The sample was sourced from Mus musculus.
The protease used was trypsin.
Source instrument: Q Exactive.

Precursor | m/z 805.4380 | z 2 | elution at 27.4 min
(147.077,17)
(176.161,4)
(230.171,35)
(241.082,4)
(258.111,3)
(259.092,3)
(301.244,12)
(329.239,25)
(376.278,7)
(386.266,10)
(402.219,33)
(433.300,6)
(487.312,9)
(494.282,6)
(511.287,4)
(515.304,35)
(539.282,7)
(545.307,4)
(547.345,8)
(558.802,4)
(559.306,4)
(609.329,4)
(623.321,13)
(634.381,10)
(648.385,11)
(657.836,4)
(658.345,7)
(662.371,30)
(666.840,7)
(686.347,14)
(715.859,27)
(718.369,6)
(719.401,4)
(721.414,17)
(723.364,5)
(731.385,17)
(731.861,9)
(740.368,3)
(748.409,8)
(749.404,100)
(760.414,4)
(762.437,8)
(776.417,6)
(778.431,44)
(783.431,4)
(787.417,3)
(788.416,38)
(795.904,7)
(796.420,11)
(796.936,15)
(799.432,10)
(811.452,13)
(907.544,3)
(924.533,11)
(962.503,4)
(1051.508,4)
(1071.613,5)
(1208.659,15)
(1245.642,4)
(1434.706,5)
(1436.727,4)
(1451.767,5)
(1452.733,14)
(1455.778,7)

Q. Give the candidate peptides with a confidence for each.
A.
1) (+229.16)-GDHFLYTNGK(+229.16), 99%

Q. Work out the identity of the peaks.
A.
  230.17 cleaved tag
  376.28 y(1)
  402.22 b(2)
  433.30 y(2)
  511.29 a(3)
  539.28 b(3)
  547.35 y(3)
  648.39 y(4)
  686.35 b(4)
  796.42 prec-H2O^2
  796.94 prec-NH3^2
  799.43 b(5)
  811.45 y(5)
  924.53 y(6)
  962.50 b(6)
  1071.61 y(7)
  1208.66 y(8)